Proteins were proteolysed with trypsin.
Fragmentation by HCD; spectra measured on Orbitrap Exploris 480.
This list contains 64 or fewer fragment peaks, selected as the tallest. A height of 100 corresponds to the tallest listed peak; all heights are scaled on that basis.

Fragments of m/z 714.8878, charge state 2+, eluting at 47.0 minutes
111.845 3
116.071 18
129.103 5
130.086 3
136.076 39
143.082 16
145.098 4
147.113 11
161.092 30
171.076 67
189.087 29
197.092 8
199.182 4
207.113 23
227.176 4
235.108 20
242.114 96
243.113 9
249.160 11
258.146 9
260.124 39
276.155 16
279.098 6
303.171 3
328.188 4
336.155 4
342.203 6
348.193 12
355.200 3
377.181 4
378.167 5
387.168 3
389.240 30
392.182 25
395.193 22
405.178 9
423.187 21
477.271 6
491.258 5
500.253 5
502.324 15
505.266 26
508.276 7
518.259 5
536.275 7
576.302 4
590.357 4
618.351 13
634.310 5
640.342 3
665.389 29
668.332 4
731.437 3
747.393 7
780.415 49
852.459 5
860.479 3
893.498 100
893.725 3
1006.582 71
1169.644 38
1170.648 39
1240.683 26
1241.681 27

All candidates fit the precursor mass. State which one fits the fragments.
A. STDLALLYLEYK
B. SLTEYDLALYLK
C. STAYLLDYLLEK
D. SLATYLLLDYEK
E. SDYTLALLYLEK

(C)
b and y ion matches: 3 for A, 1 for B, 14 for C, 5 for D and 4 for E.

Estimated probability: 99%
Labelled peaks:
| m/z | ion |
|---|---|
| 129.10 | y1-H2O |
| 130.09 | y1-NH3 |
| 136.08 | imm. Y |
| 147.11 | y1 |
| 161.09 | a2 |
| 171.08 | b2-H2O |
| 189.09 | b2 |
| 199.18 | internal LL-CO |
| 207.11 | internal AY-CO |
| 227.18 | internal LL |
| 235.11 | internal AY |
| 242.11 | b3-H2O |
| 258.15 | y2-H2O |
| 260.12 | b3 |
| 276.16 | y2 |
| 279.10 | internal DY |
| 336.16 | internal TAY |
| 342.20 | internal LLD |
| 348.19 | internal AYL |
| 389.24 | y3 |
| 392.18 | internal LDY |
| 395.19 | a4 |
| 405.18 | b4-H2O |
| 423.19 | b4 |
| 502.32 | y4 |
| 505.27 | internal YLLD |
| 508.28 | a5 |
| 518.26 | b5-H2O |
| 536.28 | b5 |
| 665.39 | y5 |
| 780.42 | y6 |
| 893.50 | y7 |
| 1006.58 | y8 |
| 1169.64 | y9 |
| 1170.65 | y9 iso1 |
| 1240.68 | y10 |
| 1241.68 | y10 iso1 |